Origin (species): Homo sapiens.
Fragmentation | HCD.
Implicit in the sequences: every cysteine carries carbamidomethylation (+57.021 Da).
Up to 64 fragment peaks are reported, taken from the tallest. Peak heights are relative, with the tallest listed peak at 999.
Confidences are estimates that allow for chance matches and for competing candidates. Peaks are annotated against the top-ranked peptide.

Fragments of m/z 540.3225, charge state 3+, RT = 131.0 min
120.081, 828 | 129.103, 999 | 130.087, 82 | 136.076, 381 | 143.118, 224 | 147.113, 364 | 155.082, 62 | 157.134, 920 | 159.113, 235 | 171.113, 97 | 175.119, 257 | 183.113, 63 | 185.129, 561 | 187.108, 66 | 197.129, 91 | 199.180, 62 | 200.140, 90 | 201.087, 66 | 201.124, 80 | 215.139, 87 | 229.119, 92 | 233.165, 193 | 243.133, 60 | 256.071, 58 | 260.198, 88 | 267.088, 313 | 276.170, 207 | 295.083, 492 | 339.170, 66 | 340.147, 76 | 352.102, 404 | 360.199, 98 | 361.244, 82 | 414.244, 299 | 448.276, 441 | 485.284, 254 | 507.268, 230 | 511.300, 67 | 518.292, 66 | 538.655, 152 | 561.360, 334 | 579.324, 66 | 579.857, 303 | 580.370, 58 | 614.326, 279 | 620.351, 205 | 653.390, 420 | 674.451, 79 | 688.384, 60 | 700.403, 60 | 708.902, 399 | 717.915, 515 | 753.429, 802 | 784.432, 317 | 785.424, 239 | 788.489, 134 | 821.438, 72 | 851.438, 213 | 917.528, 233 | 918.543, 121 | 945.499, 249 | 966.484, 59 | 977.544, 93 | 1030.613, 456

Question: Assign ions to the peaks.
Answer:
147.113 y1 +K
260.198 y2 +L
361.244 y3 +T
448.276 y4 +S
561.360 y5 +I
674.451 y6 +I
788.489 y7 +N
917.528 y8 +E
1030.613 y9 +L
579.857 y10 2+ +K
653.390 y11 2+ +F
717.915 y12 2+ +E
753.429 y13 2+ +A
185.129 b2 +LA
945.499 b8
129.103 y1-H2O
130.087 y1-NH3
708.902 y12-H2O 2+
157.134 a2
183.113 internal IS-H2O
197.129 internal TL-H2O
201.087 internal AE
201.124 internal IS
215.139 internal TL
243.133 internal LE
276.170 internal FK
120.081 immonium F

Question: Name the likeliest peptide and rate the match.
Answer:
  LAEFKLENIISTLK (confidence 99%)

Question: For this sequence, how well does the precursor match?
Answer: Calculated m/z: 540.3187; error: +7.1 ppm.